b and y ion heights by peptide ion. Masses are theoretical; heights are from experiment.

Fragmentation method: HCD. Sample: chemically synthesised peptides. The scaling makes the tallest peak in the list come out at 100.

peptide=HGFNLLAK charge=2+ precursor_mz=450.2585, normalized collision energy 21
147.113: 54 y(1), 195.088: 32 b(2), 218.150: 60 y(2), 285.145: 7 b(5)(2+), 331.234: 8 y(3), 341.687: 18 b(6)(2+), 342.156: 3 b(3), 377.206: 2 b(7)(2+), 444.318: 3 y(4), 456.199: 10 b(4)
558.361: 7 y(5), 569.283: 48 b(5), 682.367: 63 b(6), 705.429: 32 y(6), 753.404: 66 b(7), 762.451: 100 y(7)

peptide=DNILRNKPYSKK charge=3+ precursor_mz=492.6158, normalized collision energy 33
147.113: 49 y(1), 230.077: 100 b(2), 275.208: 10 y(2), 311.682: 59 y(5)(2+), 343.161: 15 b(3), 362.240: 19 y(3), 375.729: 5 y(6)(2+), 427.746: 2 b(7)(2+), 456.245: 2 b(4), 510.801: 15 y(8)(2+)
525.303: 22 y(4), 557.804: 2 b(9)(2+), 567.343: 77 y(9)(2+), 601.320: 4 b(10)(2+), 612.346: 7 b(5), 622.356: 96 y(5), 623.885: 59 y(10)(2+), 665.367: 46 b(11)(2+), 680.907: 6 y(11)(2+), 726.389: 10 b(6)
750.451: 5 y(6), 854.484: 24 b(7), 1114.600: 1 b(9)

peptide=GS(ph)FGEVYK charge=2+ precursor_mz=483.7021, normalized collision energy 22
147.113: 30 y(1), 225.027: 11 b(2), 310.176: 23 y(2), 371.692: 17 y(6)(2+), 409.245: 15 y(3), 538.287: 11 y(4), 595.309: 100 y(5), 742.377: 29 y(6)

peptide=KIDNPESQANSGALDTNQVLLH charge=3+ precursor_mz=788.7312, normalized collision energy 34
156.077: 100 y(1), 242.186: 2 b(2), 269.161: 26 y(2), 349.179: 3 b(6)(2+), 357.213: 6 b(3), 382.245: 25 y(3), 392.695: 3 b(7)(2+), 456.725: 2 b(8)(2+), 471.256: 15 b(4), 481.313: 10 y(4)
492.243: 6 b(9)(2+), 549.265: 3 b(10)(2+), 592.781: 4 b(11)(2+), 609.372: 5 y(5), 621.291: 2 b(12)(2+), 656.810: 2 b(13)(2+), 697.352: 16 b(6), 723.415: 7 y(6), 784.384: 13 b(7), 824.462: 13 y(7)
912.442: 15 b(8), 939.489: 24 y(8), 983.479: 14 b(9), 1052.573: 10 y(9), 1097.522: 6 b(10), 1123.611: 3 y(10), 1180.632: 5 y(11), 1241.576: 2 b(12), 1267.664: 2 y(12)

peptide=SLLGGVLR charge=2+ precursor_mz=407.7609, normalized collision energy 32
175.119: 12 y(1), 201.123: 30 b(2), 288.203: 3 y(2), 444.293: 13 y(4), 501.314: 96 y(5), 614.398: 100 y(6)

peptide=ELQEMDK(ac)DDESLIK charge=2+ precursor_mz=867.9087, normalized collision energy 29
147.113: 29 y(1), 243.134: 5 b(2), 260.197: 21 y(2), 371.193: 19 b(3), 460.313: 22 y(4), 500.235: 16 b(4), 589.356: 18 y(5), 704.383: 23 y(6), 746.845: 5 y(12)(2+), 819.409: 56 y(7)
989.515: 42 y(8), 1104.542: 100 y(9), 1235.582: 74 y(10), 1364.625: 57 y(11), 1492.684: 5 y(12)

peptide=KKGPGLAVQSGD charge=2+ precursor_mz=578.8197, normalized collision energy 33
134.045: 62 y(1), 191.066: 87 y(2), 257.197: 41 b(2), 278.098: 100 y(3), 314.219: 14 b(3), 326.711: 14 b(7)(2+), 376.245: 30 b(8)(2+), 406.157: 49 y(4), 411.271: 3 b(4), 440.274: 54 b(9)(2+)
468.293: 5 b(5), 483.790: 46 b(10)(2+), 505.225: 8 y(5), 512.301: 38 b(11)(2+), 576.262: 11 y(6), 581.377: 51 b(6), 652.414: 57 b(7), 751.482: 95 b(8), 843.421: 11 y(9), 879.541: 81 b(9)
900.442: 24 y(10), 966.573: 14 b(10)

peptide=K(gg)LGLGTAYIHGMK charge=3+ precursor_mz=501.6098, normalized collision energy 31
147.113: 72 y(1), 236.620: 16 y(4)(2+), 293.163: 8 y(5)(2+), 335.175: 48 y(3), 356.229: 23 b(2), 374.694: 24 y(6)(2+), 410.213: 16 y(7)(2+), 413.251: 26 b(3), 460.737: 14 y(8)(2+), 472.234: 97 y(4)
489.247: 29 y(9)(2+), 526.335: 16 b(4), 545.789: 7 y(10)(2+), 574.300: 53 y(11)(2+), 583.356: 26 b(5), 585.318: 84 y(5), 630.842: 23 y(12)(2+), 684.404: 34 b(6), 748.381: 100 y(6), 755.441: 27 b(7)
819.418: 57 y(7), 918.504: 19 b(8), 977.487: 51 y(9), 1147.593: 8 y(11)

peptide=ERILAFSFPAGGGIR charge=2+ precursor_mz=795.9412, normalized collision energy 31
175.119: 38 y(1), 286.151: 30 b(2), 288.203: 2 y(2), 345.224: 2 y(3), 399.235: 7 b(3), 402.246: 3 y(4), 459.267: 4 y(5), 512.319: 6 b(4), 530.305: 3 y(6), 583.356: 7 b(5)
627.357: 27 y(7), 652.343: 2 b(13)(2+), 730.425: 9 b(6), 731.420: 100 y(14)(2+), 774.426: 15 y(8), 817.457: 7 b(7), 861.458: 26 y(9), 964.525: 18 b(8), 1008.526: 27 y(10), 1061.578: 3 b(9)
1079.563: 31 y(11), 1132.615: 5 b(10), 1189.636: 3 b(11), 1192.647: 18 y(12), 1246.658: 4 b(12), 1303.679: 8 b(13), 1305.731: 25 y(13), 1416.763: 10 b(14)